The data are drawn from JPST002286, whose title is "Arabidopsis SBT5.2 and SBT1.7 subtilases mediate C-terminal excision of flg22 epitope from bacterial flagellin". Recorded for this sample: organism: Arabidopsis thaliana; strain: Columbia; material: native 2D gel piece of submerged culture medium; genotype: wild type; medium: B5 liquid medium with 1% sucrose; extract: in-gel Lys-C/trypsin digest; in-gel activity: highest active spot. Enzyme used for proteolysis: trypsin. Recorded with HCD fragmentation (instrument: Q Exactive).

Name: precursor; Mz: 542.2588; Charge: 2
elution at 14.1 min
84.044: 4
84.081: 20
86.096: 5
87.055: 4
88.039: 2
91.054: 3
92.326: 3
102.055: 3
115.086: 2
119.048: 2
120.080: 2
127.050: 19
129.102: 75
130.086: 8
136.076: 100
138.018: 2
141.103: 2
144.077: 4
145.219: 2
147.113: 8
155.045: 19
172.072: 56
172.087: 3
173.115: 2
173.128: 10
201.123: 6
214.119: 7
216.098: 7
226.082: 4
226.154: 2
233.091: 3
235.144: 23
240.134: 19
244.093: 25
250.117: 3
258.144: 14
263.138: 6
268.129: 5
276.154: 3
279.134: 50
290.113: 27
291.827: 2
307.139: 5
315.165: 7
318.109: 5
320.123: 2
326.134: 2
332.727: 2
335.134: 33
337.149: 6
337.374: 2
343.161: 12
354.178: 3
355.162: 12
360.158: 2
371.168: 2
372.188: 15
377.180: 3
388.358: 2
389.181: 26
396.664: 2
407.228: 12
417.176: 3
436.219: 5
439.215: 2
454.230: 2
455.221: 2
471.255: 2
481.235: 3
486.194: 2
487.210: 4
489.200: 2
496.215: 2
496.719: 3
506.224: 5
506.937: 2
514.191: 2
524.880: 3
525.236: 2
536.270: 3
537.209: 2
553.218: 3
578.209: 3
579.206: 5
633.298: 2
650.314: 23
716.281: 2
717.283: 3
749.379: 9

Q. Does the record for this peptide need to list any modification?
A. No, none.

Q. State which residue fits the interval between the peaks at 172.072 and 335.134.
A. The spacing of 163.062 matches tyrosine (Y), whose residue mass is 163.063.

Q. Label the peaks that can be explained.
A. imm E-H2O (84.044), imm K-NH3 (84.081), imm N (87.055), imm E (102.055), imm Y (136.076), a2 (144.077), b2-NH3 (155.045), b2 (172.072), y2 (279.134), a3 (307.139), b3-NH3 (318.109), b3 (335.134), int. VNE (343.161), int. NEK-H2O (354.178), int. NEK (372.188), int. NYV (377.180), y3 (407.228), b4-NH3 (417.176), int. VNEK (471.255), int. YVNE (506.224), y4 (536.270), y5 (650.314), y6 (749.379)

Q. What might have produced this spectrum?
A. GNYVNEKPY
Match probability: 99%

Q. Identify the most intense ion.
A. m/z 136.076 is imm Y: the immonium ion of tyrosine.